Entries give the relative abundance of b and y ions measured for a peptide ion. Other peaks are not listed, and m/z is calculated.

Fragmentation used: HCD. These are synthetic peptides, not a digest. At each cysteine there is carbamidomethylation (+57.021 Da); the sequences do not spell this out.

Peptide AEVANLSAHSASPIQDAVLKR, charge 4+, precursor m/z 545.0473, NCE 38
175.119 : 380 [y1], 201.087 : 999 [b2], 258.187 : 22 [y4++], 293.705 : 65 [y5++],
300.155 : 109 [b3], 303.214 : 119 [y2], 351.219 : 43 [y6++], 415.248 : 43 [y7++],
416.298 : 293 [y3], 471.790 : 22 [y8++], 474.600 : 22 [y13+++], 515.366 : 250 [y4],
520.317 : 119 [y9++], 527.290 : 22 [y15+++], 563.833 : 33 [y10++], 586.404 : 543 [y5],
642.867 : 22 [y12++], 701.430 : 673 [y6], 711.397 : 98 [y13++], 746.915 : 22 [y14++],
790.431 : 54 [y15++], 829.489 : 803 [y7], 846.973 : 22 [y16++], 893.448 : 11 [b9],
903.995 : 43 [y17++], 942.573 : 109 [y8], 980.480 : 11 [b10], 1039.626 : 185 [y9],
1126.658 : 98 [y10], 1197.695 : 65 [y11], 1284.727 : 130 [y12], 1421.786 : 11 [y13]

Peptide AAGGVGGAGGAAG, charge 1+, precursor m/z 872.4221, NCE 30
147.076 : 70 [y2], 257.124 : 953 [b4], 275.135 : 105 [y4], 332.156 : 197 [y5],
356.193 : 430 [b5], 403.194 : 186 [y6], 413.214 : 279 [b6], 460.215 : 314 [y7],
470.236 : 639 [b7], 517.237 : 999 [y8], 541.273 : 685 [b8], 598.294 : 325 [b9],
616.305 : 221 [y9], 655.316 : 755 [b10], 726.353 : 871 [b11], 730.348 : 407 [y11],
797.390 : 395 [b12]

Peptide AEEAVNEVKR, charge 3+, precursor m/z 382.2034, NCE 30
175.119 : 270 [y1], 201.087 : 509 [b2], 303.214 : 160 [y2], 323.188 : 360 [y5++],
330.130 : 60 [b3], 372.722 : 260 [y6++], 402.282 : 260 [y3], 408.240 : 390 [y7++],
472.762 : 160 [y8++], 531.325 : 350 [y4], 645.368 : 999 [y5], 744.436 : 330 [y6],
815.473 : 160 [y7]

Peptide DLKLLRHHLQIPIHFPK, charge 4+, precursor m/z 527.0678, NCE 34
147.113 : 150 [y1], 229.118 : 60 [b2], 244.166 : 420 [y2], 264.650 : 110 [y4++],
338.538 : 20 [b8+++], 357.213 : 20 [b3], 369.719 : 270 [y6++], 376.233 : 40 [b9+++],
391.234 : 210 [y3], 410.577 : 40 [y10+++], 418.919 : 420 [b10+++], 438.774 : 20 [b7++],
456.614 : 90 [b11+++], 470.297 : 90 [b4], 488.965 : 40 [b12+++], 507.304 : 320 [b8++],
528.293 : 250 [y4], 545.991 : 60 [y13+++], 546.832 : 30 [y9++], 563.846 : 490 [b9++],
572.346 : 180 [b14+++], 583.686 : 170 [y14+++], 615.361 : 40 [y10++], 621.369 : 50 [b15+++],
626.384 : 270 [y15+++], 627.875 : 999 [b10++], 641.377 : 100 [y5], 683.891 : 20 [y11++],
684.417 : 430 [b11++], 732.944 : 90 [b12++], 738.430 : 659 [y6], 789.486 : 250 [b13++],
818.483 : 20 [y13++], 851.514 : 50 [y7], 858.015 : 60 [b14++], 876.541 : 40 [b7],
979.572 : 20 [y8]

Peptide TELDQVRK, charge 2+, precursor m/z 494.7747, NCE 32
147.113 : 30 [y1], 231.098 : 599 [b2], 265.674 : 40 [y4++], 303.214 : 70 [y2],
323.188 : 20 [y5++], 344.182 : 30 [b3], 379.730 : 250 [y6++], 402.282 : 70 [y3],
444.251 : 60 [y7++], 459.209 : 20 [b4], 530.341 : 260 [y4], 645.368 : 529 [y5],
758.452 : 999 [y6], 842.437 : 20 [b7], 887.495 : 90 [y7]

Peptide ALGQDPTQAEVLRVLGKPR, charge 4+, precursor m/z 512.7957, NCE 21
185.128 : 180 [b2], 242.150 : 20 [b3], 370.208 : 20 [b4], 413.263 : 20 [y11+++],
455.949 : 20 [y12+++], 457.288 : 10 [y4], 469.817 : 10 [y8++], 485.235 : 20 [b5],
519.351 : 30 [y9++], 521.982 : 120 [y14+++], 560.325 : 170 [y15+++], 583.872 : 60 [y10++],
603.011 : 40 [y16+++], 619.391 : 120 [y11++], 622.018 : 999 [y17+++], 659.713 : 30 [y18+++],
683.420 : 60 [y12++], 782.470 : 100 [y14++], 811.394 : 10 [b8], 839.984 : 110 [y15++]

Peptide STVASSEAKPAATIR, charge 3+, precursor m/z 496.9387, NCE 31
175.119 : 60 [y1], 189.087 : 240 [b2], 288.155 : 40 [b3], 314.692 : 90 [y6++],
359.193 : 20 [b4], 378.740 : 40 [y7++], 389.251 : 20 [y3], 414.259 : 30 [y8++],
460.288 : 40 [y4], 478.780 : 40 [y9++], 522.296 : 140 [y10++], 531.325 : 60 [y5],
565.812 : 410 [y11++], 601.330 : 799 [y12++], 628.378 : 999 [y6], 650.865 : 440 [y13++],
701.388 : 20 [y14++], 756.473 : 150 [y7], 827.510 : 140 [y8], 956.552 : 40 [y9],
1043.584 : 40 [y10], 1130.616 : 30 [y11]

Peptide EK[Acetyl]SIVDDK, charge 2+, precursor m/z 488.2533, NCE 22
147.113 : 60 [y1], 262.140 : 390 [y2], 300.155 : 190 [b2], 377.167 : 679 [y3],
387.187 : 30 [b3], 423.732 : 60 [y7++], 476.235 : 969 [y4], 500.271 : 30 [b4],
589.319 : 230 [y5], 599.340 : 20 [b5], 676.351 : 999 [y6], 714.367 : 50 [b6],
846.457 : 10 [y7]

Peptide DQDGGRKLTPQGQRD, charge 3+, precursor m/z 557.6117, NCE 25
244.093 : 270 [b2], 350.672 : 599 [y6++], 359.120 : 90 [b3], 401.196 : 70 [y7++],
416.141 : 20 [b4], 435.725 : 130 [b8++], 475.226 : 110 [y4], 486.249 : 300 [b9++],
534.775 : 20 [b10++], 598.805 : 50 [b11++], 603.284 : 60 [y5], 628.347 : 50 [y11++],
656.858 : 450 [y12++], 700.337 : 490 [y6], 714.371 : 999 [y13++], 757.359 : 50 [b7],
801.385 : 70 [y7], 971.490 : 130 [b9]

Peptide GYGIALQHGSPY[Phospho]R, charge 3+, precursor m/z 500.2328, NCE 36
175.119 : 300 [y1], 221.092 : 300 [b2], 278.114 : 240 [b3], 398.661 : 480 [y6++],
515.201 : 300 [y3], 519.232 : 130 [y8++], 554.750 : 220 [y9++], 602.233 : 230 [y4],
639.803 : 290 [y11++], 659.255 : 999 [y5], 796.314 : 779 [y6], 1037.456 : 70 [y8],
1108.494 : 40 [y9]

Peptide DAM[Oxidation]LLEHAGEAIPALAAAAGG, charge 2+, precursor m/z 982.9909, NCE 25
133.061 : 10 [y2], 204.098 : 40 [y3], 275.135 : 50 [y4], 334.107 : 10 [b3],
346.172 : 90 [y5], 417.209 : 100 [y6], 530.293 : 30 [y7], 577.761 : 80 [b11++],
634.303 : 180 [b12++], 682.829 : 60 [b13++], 698.383 : 689 [y9], 718.348 : 210 [b14++],
774.890 : 290 [b15++], 810.409 : 679 [b16++], 811.467 : 40 [y10], 826.376 : 20 [b7],
845.927 : 559 [b17++], 881.446 : 350 [b18++], 897.413 : 30 [b8], 916.964 : 130 [b19++],
945.475 : 60 [b20++], 1083.478 : 50 [b10], 1154.515 : 120 [b11], 1267.599 : 999 [b12],
1435.689 : 30 [b14], 1548.773 : 30 [b15], 1619.810 : 20 [b16]